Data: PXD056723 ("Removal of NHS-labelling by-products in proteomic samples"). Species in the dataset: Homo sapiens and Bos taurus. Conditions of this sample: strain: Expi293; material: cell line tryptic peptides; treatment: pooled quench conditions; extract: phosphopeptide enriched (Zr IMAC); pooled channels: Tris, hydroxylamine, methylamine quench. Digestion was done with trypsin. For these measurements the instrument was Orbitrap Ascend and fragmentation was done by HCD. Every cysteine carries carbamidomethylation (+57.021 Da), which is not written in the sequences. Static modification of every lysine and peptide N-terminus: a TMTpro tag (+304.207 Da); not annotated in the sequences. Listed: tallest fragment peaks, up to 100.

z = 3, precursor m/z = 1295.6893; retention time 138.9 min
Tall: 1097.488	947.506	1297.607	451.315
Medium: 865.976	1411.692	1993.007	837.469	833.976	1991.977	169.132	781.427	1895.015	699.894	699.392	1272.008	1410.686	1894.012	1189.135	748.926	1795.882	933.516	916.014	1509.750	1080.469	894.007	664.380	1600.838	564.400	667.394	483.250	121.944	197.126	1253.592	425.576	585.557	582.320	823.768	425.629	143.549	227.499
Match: M(+15.99)KEIAEAYLGYPVTNAVITVPAYFNDSQR
Probability correct: 90%
Modified residues: oxidation on M1
Molecular formula: C164[13C]14H276N38[15N]4O52S
Calculated mass: 3884.0316 Da
Precursor mass error: +3.7 ppm
Intensity explained: 60%
From protein: Heat shock 70 kDa protein 1A (HSPA1A, P0DMV8)
Taxon: Homo sapiens
Precursor neutral mass: 3884.046 Da
Order taken from the database: M1-A7, Y8-L9, P12-V13, T14-A16, T19-V20, P21-R29
Explained peaks: internal PV-CO = 169.132, internal PV = 197.126, internal PVTNA = 483.250, internal PVTNAV = 582.320, b7++ = 699.392, b7++ isotope = 699.894, b9++ = 837.469, b10++ = 865.976, b11++ = 947.506, y9-NH3 = 1080.469, y9 = 1097.488, y11 = 1297.607, y12 = 1410.686, y12 isotope = 1411.692, y13 = 1509.750, y16 = 1795.882, b11 = 1894.012, b11 isotope = 1895.015, y18 = 1991.977